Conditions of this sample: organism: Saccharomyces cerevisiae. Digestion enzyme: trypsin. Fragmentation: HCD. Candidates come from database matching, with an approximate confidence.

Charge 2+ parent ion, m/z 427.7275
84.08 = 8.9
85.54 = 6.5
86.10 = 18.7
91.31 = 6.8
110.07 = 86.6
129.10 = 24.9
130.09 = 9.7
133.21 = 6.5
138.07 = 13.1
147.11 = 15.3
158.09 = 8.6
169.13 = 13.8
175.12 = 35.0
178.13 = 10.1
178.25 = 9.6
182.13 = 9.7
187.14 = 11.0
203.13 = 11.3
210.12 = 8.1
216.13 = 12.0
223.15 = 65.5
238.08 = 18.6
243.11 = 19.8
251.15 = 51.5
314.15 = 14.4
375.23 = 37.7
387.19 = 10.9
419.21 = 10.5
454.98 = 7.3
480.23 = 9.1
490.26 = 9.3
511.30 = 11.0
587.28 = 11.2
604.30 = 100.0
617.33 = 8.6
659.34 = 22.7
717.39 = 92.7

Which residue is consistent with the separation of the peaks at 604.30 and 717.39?
A residue mass of 113.08, that of leucine or isoleucine (L/I), matches the observed gap of 113.09.

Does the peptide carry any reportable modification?
No modifications to list.

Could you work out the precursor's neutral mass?
853.440 Da, the result of (m/z minus 1.00728) times 2.

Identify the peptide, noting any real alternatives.
HLNDSLR
Certainty: 0.99

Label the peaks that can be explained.
86.10 = imm. L/I, 110.07 = imm. H, 158.09 = y1-NH3, 175.12 = y1, 223.15 = a2, 251.15 = b2, 375.23 = y3, 419.21 = p-NH3++, 480.23 = b4, 490.26 = y4, 587.28 = y5-NH3, 604.30 = y5, 717.39 = y6

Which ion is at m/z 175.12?
It is y1 at m/z 175.12: the last residue (R), charge 1+.

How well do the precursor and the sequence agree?
We calculate m/z 427.7276, so the error is -0.2 ppm.

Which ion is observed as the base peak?
mz=604.30; ion=y5; description=the last 5 residues (NDSLR), charge 1+